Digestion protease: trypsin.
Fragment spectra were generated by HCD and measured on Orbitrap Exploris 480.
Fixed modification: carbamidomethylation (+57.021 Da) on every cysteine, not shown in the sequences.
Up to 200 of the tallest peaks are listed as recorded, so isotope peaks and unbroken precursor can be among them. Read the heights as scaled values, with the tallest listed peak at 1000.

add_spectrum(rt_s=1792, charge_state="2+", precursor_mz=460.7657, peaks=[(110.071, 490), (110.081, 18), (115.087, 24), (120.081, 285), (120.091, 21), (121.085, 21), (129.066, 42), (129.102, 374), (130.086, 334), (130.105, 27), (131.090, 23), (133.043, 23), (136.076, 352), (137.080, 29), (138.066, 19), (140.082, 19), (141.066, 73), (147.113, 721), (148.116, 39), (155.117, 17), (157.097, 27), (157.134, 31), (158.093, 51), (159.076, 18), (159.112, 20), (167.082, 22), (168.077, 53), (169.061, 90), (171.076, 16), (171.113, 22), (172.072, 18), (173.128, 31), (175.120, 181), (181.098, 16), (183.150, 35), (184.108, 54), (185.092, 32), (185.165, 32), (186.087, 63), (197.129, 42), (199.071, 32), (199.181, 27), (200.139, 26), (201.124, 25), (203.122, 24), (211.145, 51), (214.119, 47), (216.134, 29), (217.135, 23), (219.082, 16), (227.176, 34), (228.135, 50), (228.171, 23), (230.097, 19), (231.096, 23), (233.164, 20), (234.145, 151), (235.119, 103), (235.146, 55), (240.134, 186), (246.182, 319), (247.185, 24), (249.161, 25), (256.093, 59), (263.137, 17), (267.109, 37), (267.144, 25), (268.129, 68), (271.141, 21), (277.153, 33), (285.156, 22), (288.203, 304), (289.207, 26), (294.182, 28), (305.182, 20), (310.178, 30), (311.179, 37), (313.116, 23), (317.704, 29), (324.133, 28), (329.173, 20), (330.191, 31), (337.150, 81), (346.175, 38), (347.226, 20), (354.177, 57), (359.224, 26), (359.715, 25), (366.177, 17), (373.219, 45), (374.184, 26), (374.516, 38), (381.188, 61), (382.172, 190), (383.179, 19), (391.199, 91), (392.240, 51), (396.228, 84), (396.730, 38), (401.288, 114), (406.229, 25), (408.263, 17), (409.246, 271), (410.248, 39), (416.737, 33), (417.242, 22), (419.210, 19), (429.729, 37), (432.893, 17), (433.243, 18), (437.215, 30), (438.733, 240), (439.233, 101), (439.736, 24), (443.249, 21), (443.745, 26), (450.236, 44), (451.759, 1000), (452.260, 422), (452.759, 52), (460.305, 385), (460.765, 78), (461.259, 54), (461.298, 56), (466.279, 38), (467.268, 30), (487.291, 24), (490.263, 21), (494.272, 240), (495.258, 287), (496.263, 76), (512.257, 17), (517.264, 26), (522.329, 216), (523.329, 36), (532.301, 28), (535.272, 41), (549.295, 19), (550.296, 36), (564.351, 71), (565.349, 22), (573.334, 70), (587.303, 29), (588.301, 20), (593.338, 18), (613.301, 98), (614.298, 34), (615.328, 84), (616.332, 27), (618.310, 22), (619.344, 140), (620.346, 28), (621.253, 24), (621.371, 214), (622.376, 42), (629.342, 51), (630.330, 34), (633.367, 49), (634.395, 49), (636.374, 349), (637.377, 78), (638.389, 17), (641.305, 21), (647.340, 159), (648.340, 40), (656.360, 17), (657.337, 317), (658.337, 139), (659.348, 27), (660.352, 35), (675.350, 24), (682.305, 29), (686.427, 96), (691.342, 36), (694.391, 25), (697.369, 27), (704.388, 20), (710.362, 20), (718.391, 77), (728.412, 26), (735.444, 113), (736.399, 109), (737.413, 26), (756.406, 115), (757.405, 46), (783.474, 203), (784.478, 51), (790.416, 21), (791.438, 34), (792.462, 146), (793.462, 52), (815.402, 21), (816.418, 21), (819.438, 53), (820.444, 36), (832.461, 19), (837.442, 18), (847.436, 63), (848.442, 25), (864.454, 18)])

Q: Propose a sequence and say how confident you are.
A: QGVNLYVK [high, 99%]

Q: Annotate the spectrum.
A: y1-H2O at 129.102, y1-NH3 at 130.086, y1-H2O isotope at 130.105, y1-NH3 isotope at 131.090, imm(Y) at 136.076, imm(Y) isotope at 137.080, y1 at 147.113, y1 isotope at 148.116, internal GV at 157.097, a2 at 158.093, b2-H2O at 168.077, b2-NH3 at 169.061, b2 at 186.087, internal NL-CO at 200.139, internal VN at 214.119, internal NL at 228.135, y2-H2O at 228.171, internal YV-CO at 235.146, y2 at 246.182, y2 isotope at 247.185, internal LY-CO at 249.161, internal YV at 263.137, b3-H2O at 267.144, b3-NH3 at 268.129, internal GVN at 271.141, internal LY at 277.153, b3 at 285.156, y5-NH3²⁺ at 310.178, b4-H2O at 381.188, b4-NH3 at 382.172, b4-NH3 isotope at 383.179, internal NLY at 391.199, y3 at 409.246, y3 isotope at 410.248, p-H2O²⁺ at 451.759, p-H2O²⁺ isotope at 452.260, p-H2O²⁺ 2nd isotope at 452.759, p²⁺ at 460.765, internal VNLY at 490.263, b5-H2O at 494.272, b5-NH3 at 495.258, b5-NH3 isotope at 496.263, y4 at 522.329, y4 isotope at 523.329, y5-NH3 at 619.344, y5-NH3 isotope at 620.346, y5 at 636.374, y5 isotope at 637.377, b6-H2O at 657.337, b6-H2O isotope at 658.337, b6 at 675.350, y6 at 735.444, b7-H2O at 756.406, b7-H2O isotope at 757.405, y7 at 792.462, y7 isotope at 793.462

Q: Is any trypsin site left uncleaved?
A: The peptide contains none.

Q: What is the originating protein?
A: Polyadenylate-binding protein 1 (Pabpc1, P29341), residues 292 to 299; the same sequence is also encoded elsewhere (other genes: 1).

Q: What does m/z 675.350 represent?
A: The peak at m/z 675.350 is the ion b6, which here means the first 6 residues (QGVNLY), charge 1+.

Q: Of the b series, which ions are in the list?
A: b2, b3 and b6.